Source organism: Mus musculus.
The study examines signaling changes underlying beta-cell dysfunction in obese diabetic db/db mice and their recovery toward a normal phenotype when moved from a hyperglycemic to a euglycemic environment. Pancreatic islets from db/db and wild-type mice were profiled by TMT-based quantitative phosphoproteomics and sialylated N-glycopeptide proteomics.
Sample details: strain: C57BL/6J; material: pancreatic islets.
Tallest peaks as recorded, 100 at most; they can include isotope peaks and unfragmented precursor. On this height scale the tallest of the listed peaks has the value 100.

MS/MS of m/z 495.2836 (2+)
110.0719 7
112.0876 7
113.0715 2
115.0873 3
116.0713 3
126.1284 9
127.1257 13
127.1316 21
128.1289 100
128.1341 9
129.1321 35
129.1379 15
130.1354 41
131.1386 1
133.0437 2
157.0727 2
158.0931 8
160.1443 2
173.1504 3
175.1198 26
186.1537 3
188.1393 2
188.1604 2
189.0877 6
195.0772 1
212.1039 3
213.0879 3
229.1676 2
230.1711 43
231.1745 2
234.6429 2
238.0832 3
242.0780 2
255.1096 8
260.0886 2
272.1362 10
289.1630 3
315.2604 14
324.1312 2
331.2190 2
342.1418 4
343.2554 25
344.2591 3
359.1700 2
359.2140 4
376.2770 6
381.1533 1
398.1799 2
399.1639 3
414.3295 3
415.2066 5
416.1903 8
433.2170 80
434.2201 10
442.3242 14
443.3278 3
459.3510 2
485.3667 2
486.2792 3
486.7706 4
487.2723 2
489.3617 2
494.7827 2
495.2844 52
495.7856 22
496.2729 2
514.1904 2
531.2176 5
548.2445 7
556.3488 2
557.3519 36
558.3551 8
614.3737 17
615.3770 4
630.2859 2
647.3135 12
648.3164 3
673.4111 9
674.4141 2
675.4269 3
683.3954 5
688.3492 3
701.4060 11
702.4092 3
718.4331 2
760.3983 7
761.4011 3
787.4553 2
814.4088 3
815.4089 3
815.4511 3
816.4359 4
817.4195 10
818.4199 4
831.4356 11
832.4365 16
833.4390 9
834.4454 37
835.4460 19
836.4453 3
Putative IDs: {"(tmt)-LVN(deam)GSNR": 0.99}
Modifications: a TMT 6/10/11-plex tag on the N-terminus and deamidation on N3
Chemical formula: C38[13C]4H73N12[15N]O14
Calculated mass: 988.5504 Da
Mass error: +2.2 ppm
Neutral mass: 988.553 Da
Matched peaks:
128.1289	reporter ion
433.2170	y4
495.2844	precursor++
230.1711	whole tag
130.1354	reporter ion
557.3519	b3
129.1321	reporter ion
175.1198	y1
343.2554	b1
495.7856	precursor++ isotope
127.1316	reporter ion
614.3737	b4
129.1379	reporter ion
315.2604	a1
442.3242	b2
127.1257	reporter ion
647.3135	y6
701.4060	b5
434.2201	y4 isotope
272.1362	y2-NH3
128.1341	reporter ion
126.1284	reporter ion
673.4111	a5
416.1903	y4-NH3
158.0931	y1-NH3
558.3551	b3 isotope
548.2445	y5
112.0876	imm R-NH3
683.3954	b5-H2O
531.2176	y5-NH3
415.2066	y4-H2O
486.7706	precursor-NH3++
615.3770	b4 isotope
815.4511	b6
414.3295	a2
702.4092	b5 isotope
648.3164	y6 isotope
344.2591	b1 isotope
289.1630	y2
443.3278	b2 isotope
486.2792	precursor-H2O++
231.1745	whole tag isotope
674.4141	a5 isotope
787.4553	a6
630.2859	y6-NH3
242.0780	int. N(deam)GS-H2O
260.0886	int. N(deam)GS
359.1700	y3-NH3
487.2723	precursor-NH3++ isotope
131.1386	reporter ion